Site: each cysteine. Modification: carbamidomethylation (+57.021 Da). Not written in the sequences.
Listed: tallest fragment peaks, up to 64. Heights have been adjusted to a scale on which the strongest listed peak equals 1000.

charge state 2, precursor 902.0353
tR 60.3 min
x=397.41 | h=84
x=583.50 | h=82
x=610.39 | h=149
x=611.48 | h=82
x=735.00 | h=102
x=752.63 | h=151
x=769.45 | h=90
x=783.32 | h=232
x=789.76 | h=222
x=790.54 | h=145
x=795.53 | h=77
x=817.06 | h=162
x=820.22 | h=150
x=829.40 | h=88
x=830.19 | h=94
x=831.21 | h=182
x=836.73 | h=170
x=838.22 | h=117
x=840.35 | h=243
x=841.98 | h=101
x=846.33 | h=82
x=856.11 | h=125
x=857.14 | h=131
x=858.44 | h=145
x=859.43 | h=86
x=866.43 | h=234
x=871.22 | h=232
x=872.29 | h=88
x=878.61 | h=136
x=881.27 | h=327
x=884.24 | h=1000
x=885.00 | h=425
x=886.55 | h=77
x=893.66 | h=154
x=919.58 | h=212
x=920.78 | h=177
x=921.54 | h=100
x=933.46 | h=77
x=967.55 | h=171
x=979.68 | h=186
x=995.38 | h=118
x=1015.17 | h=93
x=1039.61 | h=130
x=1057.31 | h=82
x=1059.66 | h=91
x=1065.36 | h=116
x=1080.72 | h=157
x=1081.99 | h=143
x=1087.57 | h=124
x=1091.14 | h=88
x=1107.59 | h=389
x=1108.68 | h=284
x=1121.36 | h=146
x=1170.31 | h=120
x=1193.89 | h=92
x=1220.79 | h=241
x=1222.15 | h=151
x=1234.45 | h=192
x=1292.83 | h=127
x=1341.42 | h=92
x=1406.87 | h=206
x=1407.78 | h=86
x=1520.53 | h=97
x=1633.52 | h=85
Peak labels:
y5 610.39
y7 836.73
y10 1107.59
y11 1220.79
y13 1406.87
y15^2 817.06
b4 397.41
b6 583.50
b10 967.55
b11 1080.72
b12 1193.89
b9-H2O 878.61
y10+i 1108.68
y13+i 1407.78
Likeliest peptide: AVLIDAIEAALITAYKK
Certainty: confident
PTMs: none
Chemical formula: C84H143N19O24
Theoretical neutral mass: 1802.0553 Da
Precursor error: +0.4 ppm
Explained intensity: 23%
Backbone bonds with an ion: 7 of 16

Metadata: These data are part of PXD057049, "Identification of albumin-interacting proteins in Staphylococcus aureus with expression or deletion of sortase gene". The material is from Staphylococcus aureus. Experimental condition: genotype: wild type; treatment: albumin bait; extract: albumin pull-down. Protease: trypsin. The instrument was LTQ Orbitrap Elite, and the fragmentation method was CID. Fragment masses are of low resolution, good to about 0.5 m/z.